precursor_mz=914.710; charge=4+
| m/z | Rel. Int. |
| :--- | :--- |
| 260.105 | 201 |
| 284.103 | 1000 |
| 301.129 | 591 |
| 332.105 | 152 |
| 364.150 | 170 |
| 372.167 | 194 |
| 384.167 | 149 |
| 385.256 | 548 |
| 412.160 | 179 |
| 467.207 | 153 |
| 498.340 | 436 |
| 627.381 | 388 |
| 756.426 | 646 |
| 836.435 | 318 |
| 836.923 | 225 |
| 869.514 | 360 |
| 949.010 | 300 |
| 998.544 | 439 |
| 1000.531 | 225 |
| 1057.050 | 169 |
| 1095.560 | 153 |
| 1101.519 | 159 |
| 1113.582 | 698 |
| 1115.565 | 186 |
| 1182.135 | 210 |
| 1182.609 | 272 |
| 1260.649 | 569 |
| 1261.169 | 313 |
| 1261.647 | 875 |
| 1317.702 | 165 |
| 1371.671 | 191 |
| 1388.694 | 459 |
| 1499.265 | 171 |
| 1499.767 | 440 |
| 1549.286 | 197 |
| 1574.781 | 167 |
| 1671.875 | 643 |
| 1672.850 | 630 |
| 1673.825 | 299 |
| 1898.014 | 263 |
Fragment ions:
m/z 284.103: b2-NH3
m/z 1261.647: y10 M+1
m/z 1113.582: y9
m/z 756.426: y6
m/z 1671.875: y14
m/z 301.129: b2
m/z 1260.649: y10
m/z 385.256: y3
m/z 1388.694: y11
m/z 1499.767: y26^2+ M+1
m/z 998.544: y8
m/z 498.340: y4
m/z 627.381: y5
m/z 869.514: y7
m/z 836.435: y14^2+
m/z 1261.169: y22^2+
m/z 949.010: y16^2+
m/z 1182.135: y20^2+
m/z 260.105: AGM internal
m/z 372.167: b3
m/z 1371.671: y11-NH3
m/z 412.160: b4-NH3
m/z 1499.265: y26^2+
m/z 364.150: SEF internal
m/z 1057.050: y18^2+
m/z 1574.781: y13
m/z 1317.702: y23^2+
m/z 1095.560: y29^3+
First choice: WNAGMVSEFLGTHLSEPKPSVQFDEIEEIPLR
Chance of being right: 99%
Elemental formula: C165H251N41O51S; Share of listed intensity explained: 79%; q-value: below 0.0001; Observed mass: 3654.811 Da

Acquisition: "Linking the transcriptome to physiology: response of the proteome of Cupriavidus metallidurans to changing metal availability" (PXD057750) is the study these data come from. The biological material was derived from Cupriavidus metallidurans CH34. Recorded for this sample: medium: Tris-buffered mineral salt medium with sodium gluconate. Proteolytic enzyme: trypsin. Instrument used: Orbitrap Exploris 480. Fragmentation used: HCD.